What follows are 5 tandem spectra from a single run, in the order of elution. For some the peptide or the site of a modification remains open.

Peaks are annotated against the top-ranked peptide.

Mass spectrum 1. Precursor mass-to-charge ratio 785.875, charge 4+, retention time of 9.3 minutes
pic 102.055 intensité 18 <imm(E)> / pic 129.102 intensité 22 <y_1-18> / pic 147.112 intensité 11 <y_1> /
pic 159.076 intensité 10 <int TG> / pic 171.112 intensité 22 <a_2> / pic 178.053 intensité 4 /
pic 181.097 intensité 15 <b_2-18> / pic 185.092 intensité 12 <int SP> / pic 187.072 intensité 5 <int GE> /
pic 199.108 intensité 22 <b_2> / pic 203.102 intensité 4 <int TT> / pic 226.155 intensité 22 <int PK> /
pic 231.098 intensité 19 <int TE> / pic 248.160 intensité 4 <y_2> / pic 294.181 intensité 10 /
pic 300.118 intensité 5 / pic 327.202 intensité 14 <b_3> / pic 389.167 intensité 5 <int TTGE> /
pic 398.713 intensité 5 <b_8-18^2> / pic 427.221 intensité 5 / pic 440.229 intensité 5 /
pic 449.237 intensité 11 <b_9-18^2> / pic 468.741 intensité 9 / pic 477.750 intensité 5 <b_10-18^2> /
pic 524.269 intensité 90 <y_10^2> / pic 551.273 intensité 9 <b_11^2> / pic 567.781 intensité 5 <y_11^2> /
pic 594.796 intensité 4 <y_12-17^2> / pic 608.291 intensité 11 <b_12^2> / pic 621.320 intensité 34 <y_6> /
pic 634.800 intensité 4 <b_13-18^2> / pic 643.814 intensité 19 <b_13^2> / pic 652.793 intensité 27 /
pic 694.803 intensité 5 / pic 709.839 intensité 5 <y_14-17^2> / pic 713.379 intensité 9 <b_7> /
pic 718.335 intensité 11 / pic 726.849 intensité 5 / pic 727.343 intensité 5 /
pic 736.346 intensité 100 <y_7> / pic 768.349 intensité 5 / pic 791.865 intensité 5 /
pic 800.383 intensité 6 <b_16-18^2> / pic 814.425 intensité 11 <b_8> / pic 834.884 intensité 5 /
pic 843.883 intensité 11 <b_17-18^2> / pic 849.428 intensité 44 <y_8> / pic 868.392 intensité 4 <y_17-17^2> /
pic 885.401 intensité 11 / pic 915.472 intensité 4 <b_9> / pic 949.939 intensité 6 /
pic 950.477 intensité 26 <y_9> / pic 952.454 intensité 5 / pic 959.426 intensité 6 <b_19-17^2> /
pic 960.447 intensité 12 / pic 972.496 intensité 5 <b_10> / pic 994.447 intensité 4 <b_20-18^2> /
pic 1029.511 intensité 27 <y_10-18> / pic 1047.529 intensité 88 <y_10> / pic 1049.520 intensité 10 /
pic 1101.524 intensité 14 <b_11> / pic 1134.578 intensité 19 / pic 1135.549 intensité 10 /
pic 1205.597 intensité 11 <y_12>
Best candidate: TPKPTSTTTGENATTESTEASPTLN[+0.9840]GNTTTK isolated at M+1
Conf.: fairly high

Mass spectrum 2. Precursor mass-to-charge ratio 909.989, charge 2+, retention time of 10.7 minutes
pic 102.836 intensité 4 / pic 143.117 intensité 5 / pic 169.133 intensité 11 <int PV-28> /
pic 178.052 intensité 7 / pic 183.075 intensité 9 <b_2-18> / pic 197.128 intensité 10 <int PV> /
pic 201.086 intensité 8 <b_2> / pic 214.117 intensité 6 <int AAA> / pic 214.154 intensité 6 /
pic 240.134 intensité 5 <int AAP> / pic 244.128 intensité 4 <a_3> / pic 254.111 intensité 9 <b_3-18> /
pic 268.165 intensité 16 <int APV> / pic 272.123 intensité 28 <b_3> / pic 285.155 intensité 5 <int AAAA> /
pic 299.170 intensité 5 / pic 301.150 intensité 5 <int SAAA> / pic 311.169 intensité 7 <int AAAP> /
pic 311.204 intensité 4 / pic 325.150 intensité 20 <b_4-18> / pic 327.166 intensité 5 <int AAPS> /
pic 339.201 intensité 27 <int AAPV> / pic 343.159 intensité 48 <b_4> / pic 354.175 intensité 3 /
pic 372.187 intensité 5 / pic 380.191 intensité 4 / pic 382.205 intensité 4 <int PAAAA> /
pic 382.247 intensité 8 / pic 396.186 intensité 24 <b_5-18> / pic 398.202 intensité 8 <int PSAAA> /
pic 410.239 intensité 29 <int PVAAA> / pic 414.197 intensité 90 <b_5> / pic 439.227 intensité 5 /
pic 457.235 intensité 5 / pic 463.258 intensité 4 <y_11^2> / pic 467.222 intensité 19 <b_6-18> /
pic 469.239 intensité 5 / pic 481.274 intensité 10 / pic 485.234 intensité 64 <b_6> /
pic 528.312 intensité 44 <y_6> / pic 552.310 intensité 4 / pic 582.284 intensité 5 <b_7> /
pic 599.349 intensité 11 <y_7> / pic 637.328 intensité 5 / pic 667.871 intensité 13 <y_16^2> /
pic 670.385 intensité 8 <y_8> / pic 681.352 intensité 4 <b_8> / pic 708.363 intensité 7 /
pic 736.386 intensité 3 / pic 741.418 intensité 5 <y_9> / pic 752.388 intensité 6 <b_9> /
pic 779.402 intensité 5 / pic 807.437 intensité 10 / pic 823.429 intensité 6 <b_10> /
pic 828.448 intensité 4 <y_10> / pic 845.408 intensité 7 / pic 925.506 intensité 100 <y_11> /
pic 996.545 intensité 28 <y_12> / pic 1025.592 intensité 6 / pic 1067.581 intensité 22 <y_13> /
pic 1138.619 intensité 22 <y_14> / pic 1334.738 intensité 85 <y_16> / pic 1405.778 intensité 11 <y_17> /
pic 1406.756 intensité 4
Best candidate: [+42.0106]-SAAAAAPVAAAPSAAAPAAAAK
Conf.: fairly high
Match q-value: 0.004

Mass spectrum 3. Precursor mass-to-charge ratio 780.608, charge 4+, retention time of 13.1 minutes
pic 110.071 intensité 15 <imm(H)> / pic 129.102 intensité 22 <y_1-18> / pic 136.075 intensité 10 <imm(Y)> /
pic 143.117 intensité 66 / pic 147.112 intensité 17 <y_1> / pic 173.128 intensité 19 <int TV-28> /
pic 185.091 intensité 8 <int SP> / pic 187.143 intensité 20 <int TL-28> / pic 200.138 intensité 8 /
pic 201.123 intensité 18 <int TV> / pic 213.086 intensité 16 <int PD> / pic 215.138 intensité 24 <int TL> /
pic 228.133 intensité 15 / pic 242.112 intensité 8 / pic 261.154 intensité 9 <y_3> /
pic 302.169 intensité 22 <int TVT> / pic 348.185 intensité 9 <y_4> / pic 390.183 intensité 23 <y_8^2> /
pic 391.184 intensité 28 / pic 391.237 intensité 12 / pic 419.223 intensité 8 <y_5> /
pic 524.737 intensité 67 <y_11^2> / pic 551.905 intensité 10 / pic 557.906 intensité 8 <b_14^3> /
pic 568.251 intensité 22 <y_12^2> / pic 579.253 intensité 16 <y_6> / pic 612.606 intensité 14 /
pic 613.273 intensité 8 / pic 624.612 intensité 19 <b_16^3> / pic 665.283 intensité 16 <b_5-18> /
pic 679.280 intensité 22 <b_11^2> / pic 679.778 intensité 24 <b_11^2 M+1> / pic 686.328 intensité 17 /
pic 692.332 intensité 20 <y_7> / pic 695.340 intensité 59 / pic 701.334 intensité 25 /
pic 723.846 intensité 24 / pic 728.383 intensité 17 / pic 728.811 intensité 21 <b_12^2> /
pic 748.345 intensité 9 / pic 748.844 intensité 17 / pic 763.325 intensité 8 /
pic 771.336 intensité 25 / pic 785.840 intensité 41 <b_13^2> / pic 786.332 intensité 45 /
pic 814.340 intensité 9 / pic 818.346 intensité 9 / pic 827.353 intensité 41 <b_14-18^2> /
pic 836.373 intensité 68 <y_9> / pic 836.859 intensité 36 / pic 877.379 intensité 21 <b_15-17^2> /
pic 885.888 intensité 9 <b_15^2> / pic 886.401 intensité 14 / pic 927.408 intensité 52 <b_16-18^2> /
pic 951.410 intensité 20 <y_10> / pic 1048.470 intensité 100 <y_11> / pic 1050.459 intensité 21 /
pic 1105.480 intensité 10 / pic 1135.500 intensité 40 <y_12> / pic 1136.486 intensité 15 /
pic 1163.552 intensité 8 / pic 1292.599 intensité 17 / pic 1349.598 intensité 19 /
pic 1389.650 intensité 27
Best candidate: C[+57.0215]NH[+57.0215]TLTDHTGYVNTVTISPDGSLC[+57.0215]ASGGK
Conf.: low
Competing matches: C[+57.0215]NHTLTDH[+57.0215]TGYVNTVTISPDGSLC[+57.0215]ASGGK - very low; C[+57.0215]NHTLTD[+57.0215]HTGYVNTVTISPDGSLC[+57.0215]ASGGK - very low

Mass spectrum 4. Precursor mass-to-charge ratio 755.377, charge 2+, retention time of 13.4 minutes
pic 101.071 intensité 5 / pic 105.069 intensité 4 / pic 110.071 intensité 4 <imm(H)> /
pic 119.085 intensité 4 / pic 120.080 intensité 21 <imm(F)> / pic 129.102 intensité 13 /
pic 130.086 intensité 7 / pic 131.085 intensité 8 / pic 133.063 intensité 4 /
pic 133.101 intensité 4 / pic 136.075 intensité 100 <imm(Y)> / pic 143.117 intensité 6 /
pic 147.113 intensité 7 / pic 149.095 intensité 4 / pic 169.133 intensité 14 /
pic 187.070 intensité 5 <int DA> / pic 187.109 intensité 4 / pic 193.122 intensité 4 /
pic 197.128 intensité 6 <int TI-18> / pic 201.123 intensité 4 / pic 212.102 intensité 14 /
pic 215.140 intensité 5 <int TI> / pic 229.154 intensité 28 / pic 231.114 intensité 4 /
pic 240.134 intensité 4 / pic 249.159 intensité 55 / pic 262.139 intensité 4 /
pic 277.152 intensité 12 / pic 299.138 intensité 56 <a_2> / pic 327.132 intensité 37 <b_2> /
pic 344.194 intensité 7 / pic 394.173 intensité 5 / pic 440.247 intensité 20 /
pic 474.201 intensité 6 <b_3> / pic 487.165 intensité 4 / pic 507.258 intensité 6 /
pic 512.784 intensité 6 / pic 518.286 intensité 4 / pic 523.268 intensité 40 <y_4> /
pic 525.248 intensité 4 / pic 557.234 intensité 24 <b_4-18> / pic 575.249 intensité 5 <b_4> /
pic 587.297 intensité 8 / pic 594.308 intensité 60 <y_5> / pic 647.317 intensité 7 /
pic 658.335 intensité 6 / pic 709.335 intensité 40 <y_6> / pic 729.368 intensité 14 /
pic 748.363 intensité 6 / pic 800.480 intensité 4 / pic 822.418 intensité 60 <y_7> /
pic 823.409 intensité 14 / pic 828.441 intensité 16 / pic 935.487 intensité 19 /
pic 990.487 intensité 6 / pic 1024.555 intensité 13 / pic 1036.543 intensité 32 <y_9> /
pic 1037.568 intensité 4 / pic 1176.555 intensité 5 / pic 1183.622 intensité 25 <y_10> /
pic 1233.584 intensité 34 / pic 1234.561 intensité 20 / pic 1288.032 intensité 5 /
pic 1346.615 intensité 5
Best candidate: YYFTIIDAPGH[+57.0215]R
Conf.: medium

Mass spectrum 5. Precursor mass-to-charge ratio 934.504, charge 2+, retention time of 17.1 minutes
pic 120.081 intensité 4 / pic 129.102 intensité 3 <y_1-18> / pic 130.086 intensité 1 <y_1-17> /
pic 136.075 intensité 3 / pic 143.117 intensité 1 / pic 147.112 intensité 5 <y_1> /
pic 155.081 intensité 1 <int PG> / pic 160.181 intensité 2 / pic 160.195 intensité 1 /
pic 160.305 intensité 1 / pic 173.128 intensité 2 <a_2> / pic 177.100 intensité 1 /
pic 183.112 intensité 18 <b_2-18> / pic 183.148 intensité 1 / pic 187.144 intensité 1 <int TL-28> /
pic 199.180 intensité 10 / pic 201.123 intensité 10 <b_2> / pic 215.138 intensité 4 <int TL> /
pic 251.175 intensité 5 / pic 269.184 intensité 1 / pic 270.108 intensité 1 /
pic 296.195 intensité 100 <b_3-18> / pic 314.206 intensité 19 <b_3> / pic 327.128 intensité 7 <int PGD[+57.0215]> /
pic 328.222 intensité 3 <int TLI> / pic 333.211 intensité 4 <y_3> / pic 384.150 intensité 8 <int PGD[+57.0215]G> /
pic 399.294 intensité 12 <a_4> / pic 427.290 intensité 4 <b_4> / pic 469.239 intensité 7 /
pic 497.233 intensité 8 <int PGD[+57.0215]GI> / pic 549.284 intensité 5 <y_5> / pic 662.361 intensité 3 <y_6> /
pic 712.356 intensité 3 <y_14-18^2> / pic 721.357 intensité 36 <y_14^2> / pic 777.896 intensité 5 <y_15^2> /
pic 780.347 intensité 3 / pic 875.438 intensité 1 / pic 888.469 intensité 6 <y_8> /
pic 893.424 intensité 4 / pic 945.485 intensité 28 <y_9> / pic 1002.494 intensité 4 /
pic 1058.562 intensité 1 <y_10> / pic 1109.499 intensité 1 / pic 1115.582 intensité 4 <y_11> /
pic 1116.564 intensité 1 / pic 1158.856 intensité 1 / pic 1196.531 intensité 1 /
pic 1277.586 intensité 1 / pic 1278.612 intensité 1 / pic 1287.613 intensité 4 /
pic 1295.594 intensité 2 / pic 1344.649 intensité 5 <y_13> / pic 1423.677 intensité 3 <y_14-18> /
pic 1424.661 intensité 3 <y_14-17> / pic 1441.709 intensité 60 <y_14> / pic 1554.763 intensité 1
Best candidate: VTLIPGD[+57.0215]GIGPEISESVK
Conf.: medium

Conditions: Species in the dataset: Dictyostelium discoideum and Salmonella enterica subsp. enterica serovar Typhimurium str. 14028S. Conditions of this sample: fraction: gel slice 7. Proteolytic enzyme: trypsin. Tandem mass spectra were obtained on Q Exactive by means of HCD fragmentation.